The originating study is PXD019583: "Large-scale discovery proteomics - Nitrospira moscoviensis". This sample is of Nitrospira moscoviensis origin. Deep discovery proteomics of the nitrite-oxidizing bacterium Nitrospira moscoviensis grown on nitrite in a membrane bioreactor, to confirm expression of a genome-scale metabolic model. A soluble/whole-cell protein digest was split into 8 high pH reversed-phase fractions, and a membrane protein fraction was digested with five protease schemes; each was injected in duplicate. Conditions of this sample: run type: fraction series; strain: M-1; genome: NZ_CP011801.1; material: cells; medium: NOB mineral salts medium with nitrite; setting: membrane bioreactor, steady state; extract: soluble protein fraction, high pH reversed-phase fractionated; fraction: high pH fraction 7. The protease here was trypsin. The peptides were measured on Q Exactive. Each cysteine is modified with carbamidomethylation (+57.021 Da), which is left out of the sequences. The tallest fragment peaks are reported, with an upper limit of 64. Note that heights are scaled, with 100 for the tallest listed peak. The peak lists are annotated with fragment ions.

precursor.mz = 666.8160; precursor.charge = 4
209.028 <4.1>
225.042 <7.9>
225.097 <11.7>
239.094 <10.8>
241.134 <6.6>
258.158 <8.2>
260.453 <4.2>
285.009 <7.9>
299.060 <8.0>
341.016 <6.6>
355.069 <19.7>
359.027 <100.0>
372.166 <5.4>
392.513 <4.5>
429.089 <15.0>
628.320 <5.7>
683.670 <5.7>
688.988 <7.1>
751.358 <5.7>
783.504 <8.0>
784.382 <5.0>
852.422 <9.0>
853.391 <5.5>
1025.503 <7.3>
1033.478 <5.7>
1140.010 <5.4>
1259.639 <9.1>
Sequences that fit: no confident match